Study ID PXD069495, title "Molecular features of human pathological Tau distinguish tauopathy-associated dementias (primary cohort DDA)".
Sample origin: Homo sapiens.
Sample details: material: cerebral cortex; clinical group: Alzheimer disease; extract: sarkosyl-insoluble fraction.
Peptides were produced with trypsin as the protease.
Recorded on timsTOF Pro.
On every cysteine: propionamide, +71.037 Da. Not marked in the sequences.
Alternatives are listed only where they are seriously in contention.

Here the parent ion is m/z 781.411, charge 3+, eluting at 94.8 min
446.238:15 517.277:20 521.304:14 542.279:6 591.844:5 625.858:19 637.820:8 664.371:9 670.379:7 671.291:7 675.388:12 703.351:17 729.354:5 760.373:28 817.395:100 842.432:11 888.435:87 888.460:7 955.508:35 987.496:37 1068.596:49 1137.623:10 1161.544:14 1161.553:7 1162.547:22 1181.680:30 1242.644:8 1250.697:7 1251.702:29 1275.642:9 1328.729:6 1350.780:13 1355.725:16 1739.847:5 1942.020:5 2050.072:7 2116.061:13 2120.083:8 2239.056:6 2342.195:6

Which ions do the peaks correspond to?
446.238 -> y5, 517.277 -> y6, 703.351 -> y7, 760.373 -> y8, 817.395 -> y9, 888.435 -> y10, 987.496 -> y11, 1161.544 -> y12, 637.820 -> y13++, 2116.061 -> y21, 542.279 -> b5, 670.379 -> b6, 955.508 -> b9, 1068.596 -> b10, 1181.680 -> b11, 1355.725 -> b12

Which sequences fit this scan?
LLGEEKVDAILCVAGGWAGGNAK
Est. probability: 99%